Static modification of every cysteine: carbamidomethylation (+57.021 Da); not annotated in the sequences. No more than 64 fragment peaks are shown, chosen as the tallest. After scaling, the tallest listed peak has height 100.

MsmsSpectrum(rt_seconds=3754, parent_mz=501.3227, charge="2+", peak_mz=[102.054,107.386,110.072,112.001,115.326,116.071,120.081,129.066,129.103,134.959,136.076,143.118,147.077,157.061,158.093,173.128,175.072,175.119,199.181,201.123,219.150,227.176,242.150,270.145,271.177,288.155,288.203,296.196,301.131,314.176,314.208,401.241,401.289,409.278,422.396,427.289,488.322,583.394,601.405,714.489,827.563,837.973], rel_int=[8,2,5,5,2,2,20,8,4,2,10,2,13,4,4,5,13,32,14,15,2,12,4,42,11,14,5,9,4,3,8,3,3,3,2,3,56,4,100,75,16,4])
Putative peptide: SSLLLSLLR (confidence 0.99)
Mods: none | Formula: C45H84N12O13 | Calculated mass: 1000.6281 Da | Share of listed intensity explained: 80% | Backbone bonds with an ion: 7 of 8 | Precursor neutral mass: 1000.631 Da | Stretches of unproven order: none
Marked peaks: 147.077 (a2); 157.061 (b2-H2O); 158.093 (y1-NH3); 173.128 (SL-CO internal); 175.072 (b2); 175.119 (y1); 199.181 (LL-CO internal); 201.123 (SL internal); 227.176 (LL internal); 270.145 (b3-H2O); 271.177 (y2-NH3); 288.155 (b3); 288.203 (y2); 296.196 (SLL-H2O internal); 314.208 (SLL internal); 401.241 (b4); 401.289 (y3); 488.322 (y4); 583.394 (y5-H2O); 601.405 (y5); 714.489 (y6)

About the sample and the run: Experimental condition: organism: Treponema pedis; material: cell pellet. Protease for the digest: trypsin. Instrument of acquisition: Q Exactive.